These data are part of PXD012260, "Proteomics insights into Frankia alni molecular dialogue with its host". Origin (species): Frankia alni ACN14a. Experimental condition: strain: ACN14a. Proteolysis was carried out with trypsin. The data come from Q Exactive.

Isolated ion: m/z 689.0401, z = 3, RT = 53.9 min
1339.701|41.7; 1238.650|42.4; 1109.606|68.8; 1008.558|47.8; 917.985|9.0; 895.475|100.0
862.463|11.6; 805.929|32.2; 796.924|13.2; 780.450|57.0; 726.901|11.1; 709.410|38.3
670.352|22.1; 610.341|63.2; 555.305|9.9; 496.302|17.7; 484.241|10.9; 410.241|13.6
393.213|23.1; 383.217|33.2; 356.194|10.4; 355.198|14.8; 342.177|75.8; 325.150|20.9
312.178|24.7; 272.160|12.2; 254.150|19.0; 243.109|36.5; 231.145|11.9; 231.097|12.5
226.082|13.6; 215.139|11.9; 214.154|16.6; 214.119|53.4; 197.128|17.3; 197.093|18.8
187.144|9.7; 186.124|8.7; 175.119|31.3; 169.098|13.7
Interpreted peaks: {"y(1)+ +R": 175.119, "y(2)+ +H": 312.178, "y(3)+ +A": 383.217, "y(4)+ +L": 496.302, "y(5)+ +N": 610.341, "y(6)+ +V": 709.410, "y(7)+ +A": 780.450, "y(8)+ +D": 895.475, "y(9)+ +L": 1008.558, "y(10)+ +T": 1109.606, "y(10)++": 555.305, "y(11)+ +E": 1238.650, "y(12)+ +T": 1339.701, "y(12)++": 670.352, "y(13)++ +L": 726.901, "y(15)++ +GT": 805.929, "y(16)++ +I": 862.463, "b(2)+ +VN": 214.119, "b(3)+ +Q": 342.177, "y(15)-H2O++": 796.924, "y(17)-NH3++": 917.985, "b(2)-NH3+": 197.093, "b(3)-NH3+": 325.150, "a(2)+": 186.124, "int TL-CO": 187.144, "int TL-H2O": 197.128, "int TL": 215.139, "int TE": 231.097, "int NQ": 243.109, "int IGT-H2O": 254.150, "int IGT": 272.160, "int NQI": 356.194}
Possible identities:
- VNQIGTLTETLDAVNLAHR (99%)
Modifications: none
Error: +1.0 ppm
Intensity explained: 89%
Organism: Frankia alni
Order not fixed by the main ion series: V1-N2, G5-T6